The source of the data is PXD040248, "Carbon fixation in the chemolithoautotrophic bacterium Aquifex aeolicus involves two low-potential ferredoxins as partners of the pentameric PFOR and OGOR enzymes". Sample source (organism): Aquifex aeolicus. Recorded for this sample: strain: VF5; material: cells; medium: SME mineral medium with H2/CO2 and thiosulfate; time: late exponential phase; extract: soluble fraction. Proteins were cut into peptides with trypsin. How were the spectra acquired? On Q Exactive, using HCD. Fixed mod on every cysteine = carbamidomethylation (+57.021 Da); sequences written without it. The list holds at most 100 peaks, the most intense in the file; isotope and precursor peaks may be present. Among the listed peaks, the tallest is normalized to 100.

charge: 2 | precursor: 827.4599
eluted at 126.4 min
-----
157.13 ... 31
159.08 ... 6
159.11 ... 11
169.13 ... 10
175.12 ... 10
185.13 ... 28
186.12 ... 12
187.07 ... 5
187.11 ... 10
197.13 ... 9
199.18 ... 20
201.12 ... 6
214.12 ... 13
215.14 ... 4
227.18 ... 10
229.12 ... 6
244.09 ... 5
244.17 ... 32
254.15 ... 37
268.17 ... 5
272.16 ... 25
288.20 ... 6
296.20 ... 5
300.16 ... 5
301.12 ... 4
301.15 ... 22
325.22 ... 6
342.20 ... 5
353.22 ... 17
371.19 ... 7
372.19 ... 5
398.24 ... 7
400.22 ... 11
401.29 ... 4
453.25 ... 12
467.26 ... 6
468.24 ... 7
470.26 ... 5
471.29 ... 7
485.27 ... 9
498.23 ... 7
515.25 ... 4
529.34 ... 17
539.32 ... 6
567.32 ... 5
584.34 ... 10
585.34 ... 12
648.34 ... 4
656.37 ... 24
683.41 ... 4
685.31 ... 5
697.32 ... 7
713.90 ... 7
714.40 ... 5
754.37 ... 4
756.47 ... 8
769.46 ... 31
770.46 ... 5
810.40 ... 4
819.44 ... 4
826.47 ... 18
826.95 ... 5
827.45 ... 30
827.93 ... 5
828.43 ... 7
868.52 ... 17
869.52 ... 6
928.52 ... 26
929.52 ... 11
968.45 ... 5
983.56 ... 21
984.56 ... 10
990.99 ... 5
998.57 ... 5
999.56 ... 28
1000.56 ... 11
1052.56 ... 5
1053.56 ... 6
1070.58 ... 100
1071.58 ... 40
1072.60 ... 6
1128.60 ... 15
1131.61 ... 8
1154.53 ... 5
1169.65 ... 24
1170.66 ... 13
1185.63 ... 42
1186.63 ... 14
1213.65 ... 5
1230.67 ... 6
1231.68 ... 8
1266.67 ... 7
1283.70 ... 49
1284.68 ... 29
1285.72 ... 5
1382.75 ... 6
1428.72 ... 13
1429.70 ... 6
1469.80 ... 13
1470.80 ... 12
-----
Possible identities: {"AISVNVSDVIANGGLPK": 0.99}
Calculated monoisotopic mass: 1652.9097 Da; Share of listed intensity explained: 56%; Backbone bonds with an ion: 12 of 16; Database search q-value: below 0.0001; From protein: Thiamine-monophosphate kinase (thiL, O67883); Taxon: Aquifex aeolicus
Fragment matches: y2 at 244.17, y5 at 471.29, y6 at 585.34, y7 at 656.37, y8 at 769.46, y9 at 868.52, y10 at 983.56, y11 at 1070.58, y12 at 1169.65, y13 at 1283.70, y15 at 1469.80, b2 at 185.13, b3 at 272.16, b5 at 485.27, b6 at 584.34, y11-NH3 at 1053.56, y13-NH3 at 1266.67, b3-H2O at 254.15, b4-H2O at 353.22, b5-H2O at 467.26, b5-NH3 at 468.24, b6-NH3 at 567.32, b11-NH3 at 1052.56, a2 at 157.13, internal-SV-CO at 159.11, internal-VN-CO at 186.12, internal-SV at 187.11, internal-IS at 201.12, internal-VN at 214.12, internal-GLP at 268.17, internal-SVN at 301.15, internal-VIAN at 398.24, internal-SVNV at 400.22, y8 13C at 770.46, y9 13C at 869.52, y10 13C at 984.56, y11 13C at 1071.58, y12 13C at 1170.66, y15 13C at 1470.80